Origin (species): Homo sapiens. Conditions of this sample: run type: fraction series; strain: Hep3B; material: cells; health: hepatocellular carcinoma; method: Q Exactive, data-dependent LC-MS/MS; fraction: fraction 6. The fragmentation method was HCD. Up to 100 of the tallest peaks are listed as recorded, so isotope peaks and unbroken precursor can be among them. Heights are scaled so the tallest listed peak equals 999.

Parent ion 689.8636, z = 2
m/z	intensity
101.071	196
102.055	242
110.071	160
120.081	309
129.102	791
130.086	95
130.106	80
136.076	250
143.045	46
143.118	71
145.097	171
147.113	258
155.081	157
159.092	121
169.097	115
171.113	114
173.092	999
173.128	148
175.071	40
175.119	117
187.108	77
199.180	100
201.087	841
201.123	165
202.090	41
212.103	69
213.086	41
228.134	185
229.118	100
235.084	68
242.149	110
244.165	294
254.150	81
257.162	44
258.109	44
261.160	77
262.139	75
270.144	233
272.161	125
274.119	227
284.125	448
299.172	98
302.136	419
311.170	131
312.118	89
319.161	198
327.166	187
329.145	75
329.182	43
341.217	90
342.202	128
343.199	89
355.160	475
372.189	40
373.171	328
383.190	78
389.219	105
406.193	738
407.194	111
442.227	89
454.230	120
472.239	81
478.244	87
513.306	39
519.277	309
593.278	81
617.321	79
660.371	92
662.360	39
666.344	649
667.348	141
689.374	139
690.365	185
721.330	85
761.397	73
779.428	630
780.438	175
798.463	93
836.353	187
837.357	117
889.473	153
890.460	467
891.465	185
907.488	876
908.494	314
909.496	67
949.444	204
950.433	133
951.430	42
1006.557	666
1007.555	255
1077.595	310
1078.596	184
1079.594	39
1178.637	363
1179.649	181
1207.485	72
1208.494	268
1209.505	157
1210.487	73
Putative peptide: AETAVQLFISGDK (0.99)
Chemical formula: C61H99N15O21 | Matched intensity: 71% | Bond coverage: 11 of 12 | From protein: Eukaryotic peptide chain release factor subunit 1 (ETF1, P62495) | Protein positions: 206-218 | Neutral mass: 1377.713 Da | Residues whose order the peaks leave open: A1-E2
Matched peaks: 173.09 (a2+), 907.49 (y8+), 201.09 (b2+), 129.10 (y1-H2O+), 406.19 (y4+), 1006.56 (y9+), 666.34 (y6+), 779.43 (y7+), 355.16 (b4-H2O+), 890.46 (y8-NH3+), 284.13 (b3-H2O+), 302.14 (b3+), 1178.64 (y11+), 373.17 (b4+), 908.49 (y8+ isotope), 1077.60 (y10+), 120.08 (immonium F), 519.28 (y5+), 147.11 (y1+), 1007.56 (y9+ isotope), 102.06 (immonium E), 319.16 (y3+), 101.07 (immonium Q), 228.13 (internal VQ), 891.47 (y8-NH3+ isotope), 1078.60 (y10+ isotope), 1179.65 (y11+ isotope), 780.44 (y7+ isotope), 201.12 (internal IS), 889.47 (y8-H2O+), 173.13 (internal IS-CO), 667.35 (y6+ isotope), 272.16 (internal TAV), 454.23 (b5-H2O+), 171.11 (internal AV), 407.19 (y4+ isotope), 242.15 (internal QL), 389.22 (internal QLF), 299.17 (internal AVQ), 130.09 (y1-NH3+), 341.22 (internal VQL), 254.15 (internal TAV-H2O), 472.24 (b5+), 130.11 (y1-H2O+ isotope), 261.16 (internal LF), 262.14 (y2+), 143.12 (internal AV-CO), 909.50 (y8+ 2nd isotope), 202.09 (b2+ isotope), 1079.59 (y10+ 2nd isotope)